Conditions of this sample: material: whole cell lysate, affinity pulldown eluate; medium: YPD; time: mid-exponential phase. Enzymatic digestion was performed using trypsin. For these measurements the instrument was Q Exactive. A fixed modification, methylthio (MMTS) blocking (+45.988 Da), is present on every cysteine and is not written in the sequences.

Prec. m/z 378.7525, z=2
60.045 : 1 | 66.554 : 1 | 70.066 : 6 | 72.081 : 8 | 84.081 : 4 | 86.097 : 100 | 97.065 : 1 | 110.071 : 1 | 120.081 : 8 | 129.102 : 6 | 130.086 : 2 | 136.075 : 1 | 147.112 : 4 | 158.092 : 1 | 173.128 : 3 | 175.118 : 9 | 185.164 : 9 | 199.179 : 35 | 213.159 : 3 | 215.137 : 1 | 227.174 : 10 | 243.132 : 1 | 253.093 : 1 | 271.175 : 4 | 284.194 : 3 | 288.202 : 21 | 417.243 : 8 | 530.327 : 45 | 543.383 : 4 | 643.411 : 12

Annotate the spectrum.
[(147.112, "y(1) +K"), (417.243, "y(4) +NVG"), (530.327, "y(5) +L"), (643.411, "y(6) +L"), (227.174, "b(2) +IL"), (129.102, "y(1)-H2O"), (130.086, "y(1)-NH3"), (199.179, "a(2)"), (72.081, "immonium V"), (84.081, "immonium K-NH3"), (86.097, "immonium L/I")]

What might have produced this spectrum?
{"ILLNVGK": "98%"}

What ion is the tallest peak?
m/z 86.097 represents immonium L/I, namely the immonium ion of leucine or isoleucine.